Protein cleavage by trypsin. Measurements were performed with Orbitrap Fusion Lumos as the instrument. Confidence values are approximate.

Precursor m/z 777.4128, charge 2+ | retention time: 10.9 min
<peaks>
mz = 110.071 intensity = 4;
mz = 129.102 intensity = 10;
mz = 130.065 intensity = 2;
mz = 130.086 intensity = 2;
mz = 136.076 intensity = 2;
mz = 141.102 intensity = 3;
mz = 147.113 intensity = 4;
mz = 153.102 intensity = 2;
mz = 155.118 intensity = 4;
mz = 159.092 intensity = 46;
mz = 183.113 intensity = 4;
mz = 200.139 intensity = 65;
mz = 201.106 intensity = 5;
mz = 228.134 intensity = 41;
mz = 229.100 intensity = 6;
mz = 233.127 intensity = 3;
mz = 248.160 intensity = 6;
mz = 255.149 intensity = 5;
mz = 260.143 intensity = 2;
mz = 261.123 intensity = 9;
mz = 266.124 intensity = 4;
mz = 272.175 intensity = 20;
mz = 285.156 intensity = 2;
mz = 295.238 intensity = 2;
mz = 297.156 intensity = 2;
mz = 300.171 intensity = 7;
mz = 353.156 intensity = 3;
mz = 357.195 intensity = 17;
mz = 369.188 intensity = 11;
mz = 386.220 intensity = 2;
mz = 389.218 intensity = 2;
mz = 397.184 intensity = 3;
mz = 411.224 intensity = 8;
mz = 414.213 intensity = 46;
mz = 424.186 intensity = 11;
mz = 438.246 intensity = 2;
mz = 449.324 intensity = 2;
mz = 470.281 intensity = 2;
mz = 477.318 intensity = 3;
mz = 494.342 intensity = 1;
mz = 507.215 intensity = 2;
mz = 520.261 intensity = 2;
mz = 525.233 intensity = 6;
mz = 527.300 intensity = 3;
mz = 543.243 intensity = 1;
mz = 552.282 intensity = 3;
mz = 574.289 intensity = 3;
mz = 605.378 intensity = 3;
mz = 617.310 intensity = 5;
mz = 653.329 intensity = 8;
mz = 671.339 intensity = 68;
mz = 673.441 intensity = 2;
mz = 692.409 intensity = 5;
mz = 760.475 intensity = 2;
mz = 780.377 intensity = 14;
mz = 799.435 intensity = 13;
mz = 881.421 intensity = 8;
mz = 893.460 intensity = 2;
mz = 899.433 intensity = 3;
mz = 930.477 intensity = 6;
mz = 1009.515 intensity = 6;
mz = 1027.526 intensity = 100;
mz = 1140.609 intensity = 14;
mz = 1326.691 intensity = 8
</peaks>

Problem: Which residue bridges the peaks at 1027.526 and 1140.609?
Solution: Peak-to-peak difference 113.083; matches leucine or isoleucine (L/I), residue mass 113.084.

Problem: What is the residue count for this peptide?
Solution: 12 residues in total.

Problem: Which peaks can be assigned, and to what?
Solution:
- y1, 147.113
- y2, 248.160
- y3, 411.224
- y4, 574.289
- y5, 671.339
- y6, 799.435
- y7, 930.477
- y8, 1027.526
- y9, 1140.609
- y10, 1326.691
- b2, 228.134
- b3, 414.213
- b4, 527.300
- y1-18, 129.102
- y1-17, 130.086
- y5-18, 653.329
- y8-18, 1009.515
- b3-17, 397.184
- a2, 200.139
- a3, 386.220
- int(PM-28), 201.106
- int(PM), 229.100
- int(PY-28), 233.127
- int(MK), 260.143
- int(PY), 261.123
- int(IW-28), 272.175
- int(IW), 300.171
- int(PMK), 357.195
- int(KPY), 389.218
- int(PYY), 424.186
- int(IPMK), 470.281
- int(MKPY), 520.261
- int(PYYT), 525.233
- int(KPYY), 552.282
- int(PMKPY), 617.310
- int(PMKPYY), 780.377
- Y immonium, 136.076
- W immonium, 159.092

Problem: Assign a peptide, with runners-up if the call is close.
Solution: {"NIWIPMKPYYTK": "99%"}